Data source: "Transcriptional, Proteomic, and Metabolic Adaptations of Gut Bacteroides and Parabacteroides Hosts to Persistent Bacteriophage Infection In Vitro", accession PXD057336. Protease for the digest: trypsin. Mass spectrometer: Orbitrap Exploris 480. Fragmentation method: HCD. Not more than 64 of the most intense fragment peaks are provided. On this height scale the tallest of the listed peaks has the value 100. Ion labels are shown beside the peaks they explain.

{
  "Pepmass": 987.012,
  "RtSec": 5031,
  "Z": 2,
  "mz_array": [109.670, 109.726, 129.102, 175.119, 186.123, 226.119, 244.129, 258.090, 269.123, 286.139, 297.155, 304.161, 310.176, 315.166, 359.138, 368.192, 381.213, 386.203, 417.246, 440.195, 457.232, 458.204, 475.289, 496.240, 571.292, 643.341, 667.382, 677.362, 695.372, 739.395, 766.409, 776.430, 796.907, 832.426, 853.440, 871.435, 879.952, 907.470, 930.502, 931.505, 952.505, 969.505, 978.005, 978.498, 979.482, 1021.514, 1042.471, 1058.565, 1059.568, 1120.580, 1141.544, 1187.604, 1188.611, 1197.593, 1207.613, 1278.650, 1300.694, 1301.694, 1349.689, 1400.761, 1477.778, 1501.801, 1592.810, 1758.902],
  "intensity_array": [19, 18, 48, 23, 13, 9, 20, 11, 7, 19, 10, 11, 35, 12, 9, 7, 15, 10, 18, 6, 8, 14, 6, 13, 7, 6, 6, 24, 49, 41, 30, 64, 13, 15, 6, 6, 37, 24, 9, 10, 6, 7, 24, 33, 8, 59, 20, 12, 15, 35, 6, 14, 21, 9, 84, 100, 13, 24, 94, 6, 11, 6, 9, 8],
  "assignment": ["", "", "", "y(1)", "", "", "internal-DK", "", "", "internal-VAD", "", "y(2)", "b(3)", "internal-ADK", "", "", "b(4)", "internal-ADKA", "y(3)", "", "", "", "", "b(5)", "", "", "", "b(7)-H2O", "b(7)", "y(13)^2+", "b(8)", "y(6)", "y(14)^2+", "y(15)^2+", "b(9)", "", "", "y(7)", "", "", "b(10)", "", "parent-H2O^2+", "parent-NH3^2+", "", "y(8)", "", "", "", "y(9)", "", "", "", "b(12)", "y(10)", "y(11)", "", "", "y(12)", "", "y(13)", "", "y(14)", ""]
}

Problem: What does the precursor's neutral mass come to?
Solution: The value is 1972.009 Da, the product of (m/z − 1.00728) and 2.

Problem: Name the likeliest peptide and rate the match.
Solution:
1. (pyro)-QVVADKAASVNMPYVIER [99%]
Probably mixed in: NVPC(cam)TVIEAGPC(cam)VVTQVK, 2+, precursor 986.00. Ions: y(4) = 475.289, y(8) = 930.502, y(10) = 1058.565, y(11) = 1187.604, y(12) = 1300.694